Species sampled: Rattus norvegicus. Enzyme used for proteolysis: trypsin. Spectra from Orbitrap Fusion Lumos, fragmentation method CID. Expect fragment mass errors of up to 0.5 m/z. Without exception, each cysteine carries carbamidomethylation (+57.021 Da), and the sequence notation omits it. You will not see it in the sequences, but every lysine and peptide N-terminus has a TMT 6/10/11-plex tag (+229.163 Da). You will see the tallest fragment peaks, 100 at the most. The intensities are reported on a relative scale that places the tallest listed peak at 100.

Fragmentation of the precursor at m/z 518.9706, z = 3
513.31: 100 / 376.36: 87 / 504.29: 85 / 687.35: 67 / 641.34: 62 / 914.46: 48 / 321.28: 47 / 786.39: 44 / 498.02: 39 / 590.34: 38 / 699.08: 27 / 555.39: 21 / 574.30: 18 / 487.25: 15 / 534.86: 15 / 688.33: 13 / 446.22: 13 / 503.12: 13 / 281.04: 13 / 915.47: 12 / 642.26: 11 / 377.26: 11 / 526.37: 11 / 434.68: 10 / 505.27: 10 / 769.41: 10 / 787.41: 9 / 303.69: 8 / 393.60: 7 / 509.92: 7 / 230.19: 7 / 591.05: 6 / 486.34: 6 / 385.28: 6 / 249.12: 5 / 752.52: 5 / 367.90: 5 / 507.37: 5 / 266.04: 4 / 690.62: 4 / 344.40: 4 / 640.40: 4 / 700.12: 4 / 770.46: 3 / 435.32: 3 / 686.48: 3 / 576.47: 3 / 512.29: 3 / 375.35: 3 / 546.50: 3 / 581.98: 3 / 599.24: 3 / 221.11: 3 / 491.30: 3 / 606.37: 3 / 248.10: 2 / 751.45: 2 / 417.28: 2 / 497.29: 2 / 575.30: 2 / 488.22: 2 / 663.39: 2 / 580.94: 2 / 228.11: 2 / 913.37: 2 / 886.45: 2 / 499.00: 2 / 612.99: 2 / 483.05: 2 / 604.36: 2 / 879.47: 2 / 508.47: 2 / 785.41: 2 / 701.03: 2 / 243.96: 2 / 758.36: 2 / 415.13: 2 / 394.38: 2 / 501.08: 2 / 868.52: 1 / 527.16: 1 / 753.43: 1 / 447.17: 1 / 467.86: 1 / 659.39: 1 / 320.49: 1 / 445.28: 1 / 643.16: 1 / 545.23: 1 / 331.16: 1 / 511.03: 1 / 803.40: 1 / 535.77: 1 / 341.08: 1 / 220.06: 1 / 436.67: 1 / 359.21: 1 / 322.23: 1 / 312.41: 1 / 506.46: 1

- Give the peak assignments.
  321.28 is y3++, 376.36 is y1+, 377.26 is y1+ isotope, 434.68 is y5++, 446.22 is b2+, 447.17 is b2+ isotope, 487.25 is y2-NH3+, 488.22 is y2-NH3+ isotope, 491.30 is y6++, 503.12 is b3+, 504.29 is y2+, 505.27 is y2+ isotope, 513.31 is p-H2O+++, 526.37 is b8++, 555.39 is y8++, 574.30 is b4+, 575.30 is b4+ isotope, 590.34 is b9++, 641.34 is y3+, 642.26 is y3+ isotope, 687.35 is b5+, 688.33 is b5+ isotope, 751.45 is y4-H2O+, 769.41 is y4+, 770.46 is y4+ isotope, 786.39 is b6+, 787.41 is b6+ isotope, 914.46 is b7+, 915.47 is b7+ isotope

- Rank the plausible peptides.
    TDGALVQHQK, probability 0.99

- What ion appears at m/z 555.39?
  It is y8++ at m/z 555.39: the last 8 residues (GALVQHQK), charge 2+.

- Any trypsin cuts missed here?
  None.